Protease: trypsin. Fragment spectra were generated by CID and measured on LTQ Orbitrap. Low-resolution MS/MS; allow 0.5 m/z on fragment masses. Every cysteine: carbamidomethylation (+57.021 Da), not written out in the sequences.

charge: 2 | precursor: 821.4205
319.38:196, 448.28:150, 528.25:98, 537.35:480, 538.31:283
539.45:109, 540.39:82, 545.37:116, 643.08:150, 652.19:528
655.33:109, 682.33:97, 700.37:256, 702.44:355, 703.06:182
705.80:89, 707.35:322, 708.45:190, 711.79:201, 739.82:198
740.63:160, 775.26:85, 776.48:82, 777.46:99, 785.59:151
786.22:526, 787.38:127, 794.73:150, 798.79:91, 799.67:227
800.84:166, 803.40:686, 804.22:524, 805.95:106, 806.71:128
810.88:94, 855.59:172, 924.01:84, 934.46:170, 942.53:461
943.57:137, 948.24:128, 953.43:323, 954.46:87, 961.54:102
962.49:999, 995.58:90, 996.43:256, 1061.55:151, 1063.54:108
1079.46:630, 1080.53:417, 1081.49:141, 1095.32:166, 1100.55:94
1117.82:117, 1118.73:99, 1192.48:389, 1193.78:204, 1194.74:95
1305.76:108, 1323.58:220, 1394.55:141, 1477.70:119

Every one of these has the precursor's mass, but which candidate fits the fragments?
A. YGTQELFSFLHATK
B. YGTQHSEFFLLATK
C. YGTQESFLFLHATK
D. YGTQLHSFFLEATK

YGTQLHSFFLEATK, option D. Matching the b and y ions to the spectrum gives 8 for A, 9 for B, 7 for C and 17 for D.

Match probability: 99%
Interpreted peaks:
- y3, 319.38
- y4, 448.28
- y7, 855.59
- y8, 942.53
- y9, 1079.46
- y10, 1192.48
- b6, 700.37
- b8, 934.46
- b11, 1323.58
- b12, 1394.55
- y9-H2O, 1061.55
- b5-H2O, 545.37
- b6-H2O, 682.33
- b9-H2O, 1063.54
- b11-H2O, 1305.76
- b13-H2O, 1477.70
- y8 isotope, 943.57
- y9 isotope, 1080.53